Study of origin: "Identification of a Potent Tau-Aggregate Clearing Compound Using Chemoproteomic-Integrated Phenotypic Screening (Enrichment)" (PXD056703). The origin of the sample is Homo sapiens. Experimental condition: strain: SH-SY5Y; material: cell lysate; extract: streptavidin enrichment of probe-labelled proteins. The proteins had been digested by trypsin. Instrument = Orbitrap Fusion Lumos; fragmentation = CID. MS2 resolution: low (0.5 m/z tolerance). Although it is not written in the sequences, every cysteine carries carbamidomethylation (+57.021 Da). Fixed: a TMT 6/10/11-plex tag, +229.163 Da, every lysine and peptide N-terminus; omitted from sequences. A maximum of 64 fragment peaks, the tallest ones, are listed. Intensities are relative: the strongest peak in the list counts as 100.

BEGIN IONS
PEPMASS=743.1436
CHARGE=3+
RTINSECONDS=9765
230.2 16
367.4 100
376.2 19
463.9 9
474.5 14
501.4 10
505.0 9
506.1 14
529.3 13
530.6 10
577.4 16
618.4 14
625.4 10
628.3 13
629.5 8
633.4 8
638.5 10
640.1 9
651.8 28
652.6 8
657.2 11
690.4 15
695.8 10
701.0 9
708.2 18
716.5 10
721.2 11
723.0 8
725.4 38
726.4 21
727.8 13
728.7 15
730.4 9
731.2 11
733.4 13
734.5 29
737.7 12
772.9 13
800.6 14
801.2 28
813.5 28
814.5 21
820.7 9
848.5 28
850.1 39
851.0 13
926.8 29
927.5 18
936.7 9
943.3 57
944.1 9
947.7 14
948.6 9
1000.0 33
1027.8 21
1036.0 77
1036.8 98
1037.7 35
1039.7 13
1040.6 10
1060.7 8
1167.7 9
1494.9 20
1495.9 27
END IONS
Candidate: LWVGQLLQLVDKK
Chance of being right: 0.99
Could also be: -
Formula: C97[13C]12H182N21[15N]3O24
Error: +0.8 ppm
Share of listed intensity explained: 42%
Neutral mass: 2226.409 Da
Residues whose order the peaks leave open: G4-Q5
Matched peaks: 376.2 -> y1 | 733.4 -> y2 | 367.4 -> y2 2+ | 848.5 -> y3 | 947.7 -> y4 | 474.5 -> y4 2+ | 1060.7 -> y5 | 651.8 -> y7 2+ | 708.2 -> y8 2+ | 800.6 -> y10 2+ | 850.1 -> y11 2+ | 943.3 -> y12 2+ | 529.3 -> b2 | 628.3 -> b3 | 813.5 -> b5 | 463.9 -> b6 2+ | 1039.7 -> b7 | 1167.7 -> b8 | 690.4 -> b10 2+ | 1494.9 -> b11 | 716.5 -> y2-NH3 | 501.4 -> a2 | 926.8 -> b12 2+ or b6 | 948.6 -> y4 iso1 | 1040.6 -> b7 iso1